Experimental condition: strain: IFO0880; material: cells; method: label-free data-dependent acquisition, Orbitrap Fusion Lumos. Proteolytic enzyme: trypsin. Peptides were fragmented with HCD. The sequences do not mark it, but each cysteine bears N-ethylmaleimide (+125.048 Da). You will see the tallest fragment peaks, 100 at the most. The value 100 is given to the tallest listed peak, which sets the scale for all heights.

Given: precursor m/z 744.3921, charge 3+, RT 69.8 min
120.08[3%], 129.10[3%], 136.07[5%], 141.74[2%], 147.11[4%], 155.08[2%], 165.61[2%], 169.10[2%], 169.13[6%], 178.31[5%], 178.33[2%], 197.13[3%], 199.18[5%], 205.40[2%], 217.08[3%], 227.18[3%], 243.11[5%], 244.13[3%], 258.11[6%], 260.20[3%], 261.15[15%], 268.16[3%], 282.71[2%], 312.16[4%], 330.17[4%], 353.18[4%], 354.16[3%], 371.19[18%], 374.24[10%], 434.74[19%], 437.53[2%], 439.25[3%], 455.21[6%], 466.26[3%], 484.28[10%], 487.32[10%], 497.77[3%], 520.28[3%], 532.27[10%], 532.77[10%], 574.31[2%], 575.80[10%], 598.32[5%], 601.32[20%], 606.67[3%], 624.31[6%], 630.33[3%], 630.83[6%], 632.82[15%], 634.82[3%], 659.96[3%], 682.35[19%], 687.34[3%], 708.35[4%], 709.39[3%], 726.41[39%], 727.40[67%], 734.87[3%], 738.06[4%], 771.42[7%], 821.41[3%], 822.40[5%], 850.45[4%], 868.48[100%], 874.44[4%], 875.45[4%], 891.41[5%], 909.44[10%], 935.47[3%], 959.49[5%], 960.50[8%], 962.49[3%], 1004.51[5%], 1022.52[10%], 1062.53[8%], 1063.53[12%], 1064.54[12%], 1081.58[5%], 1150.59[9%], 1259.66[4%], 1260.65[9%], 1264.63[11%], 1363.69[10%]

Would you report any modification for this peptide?
Yes. Reportable: deamidation on N1.

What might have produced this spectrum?
N[+0.9840]TIIAHNGSIQNVPGIPDELK, probability 98%

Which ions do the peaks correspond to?
129.10 [y_1-H2O], 147.11 [y_1], 155.08 [int(PG)], 169.13 [int(VP-CO)], 197.13 [int(VP)], 199.18 [int(II-CO)], 217.08 [b_2], 227.18 [int(II)], 243.11 [int(QN)], 260.20 [y_2], 268.16 [int(PGI)], 312.16 [b_3-H2O], 330.17 [b_3], 434.74 [y_8++], 455.21 [int(IPDE)], 484.28 [y_9++], 575.80 [b_11++], 601.32 [y_5], 624.31 [b_12-NH3++], 632.82 [b_12++], 682.35 [b_13++], 771.42 [y_7], 868.48 [y_8], 909.44 [b_9], 1004.51 [b_10-H2O], 1022.52 [b_10], 1081.58 [y_10], 1150.59 [b_11], 1264.63 [b_12], 1363.69 [b_13]

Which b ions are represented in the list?
b2, b3, b9, b10, b11, b12 and b13.

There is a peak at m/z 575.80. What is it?
The peak at m/z 575.80 is assigned to b_11++, which represents the first 11 residues (NTIIAHNGSIQ), charge 2+.